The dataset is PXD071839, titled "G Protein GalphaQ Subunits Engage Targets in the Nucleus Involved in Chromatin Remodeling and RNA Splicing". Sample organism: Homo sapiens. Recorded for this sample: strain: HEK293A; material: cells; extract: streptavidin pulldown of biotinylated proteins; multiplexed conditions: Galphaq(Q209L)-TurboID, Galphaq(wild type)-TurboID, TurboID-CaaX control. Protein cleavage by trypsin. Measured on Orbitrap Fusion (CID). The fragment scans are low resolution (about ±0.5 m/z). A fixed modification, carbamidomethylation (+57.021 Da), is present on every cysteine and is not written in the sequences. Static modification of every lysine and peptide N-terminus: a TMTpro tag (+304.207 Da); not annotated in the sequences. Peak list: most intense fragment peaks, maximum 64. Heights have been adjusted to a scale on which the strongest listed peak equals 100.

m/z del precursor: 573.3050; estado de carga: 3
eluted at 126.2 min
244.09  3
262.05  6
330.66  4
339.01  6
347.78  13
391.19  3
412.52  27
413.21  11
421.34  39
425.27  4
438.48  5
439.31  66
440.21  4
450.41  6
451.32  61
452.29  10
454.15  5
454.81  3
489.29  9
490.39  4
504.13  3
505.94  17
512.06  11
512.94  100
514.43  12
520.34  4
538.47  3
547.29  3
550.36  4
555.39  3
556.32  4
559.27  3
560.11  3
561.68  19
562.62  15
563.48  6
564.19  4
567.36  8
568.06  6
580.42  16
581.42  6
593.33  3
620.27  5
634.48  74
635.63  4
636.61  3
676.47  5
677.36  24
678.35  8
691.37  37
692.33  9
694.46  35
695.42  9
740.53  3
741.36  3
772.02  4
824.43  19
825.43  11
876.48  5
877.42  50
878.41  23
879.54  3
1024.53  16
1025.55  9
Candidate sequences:
1. EEMEAFPEK [0.80]
2. none of these [0.20]
Fragment annotation:
y6++	512.94
b8++	634.48
y1	451.32
b3	694.46
y3	677.36
y4	824.43
y2	580.42
y6	1024.53
b3++	347.78
y4++	413.21
y4 iso1	825.43
y1 iso1	452.29
b3 iso1	695.42
y6 iso1	1025.55
precursor-H2O+++	567.36
y3 iso1	678.35
y2 iso1	581.42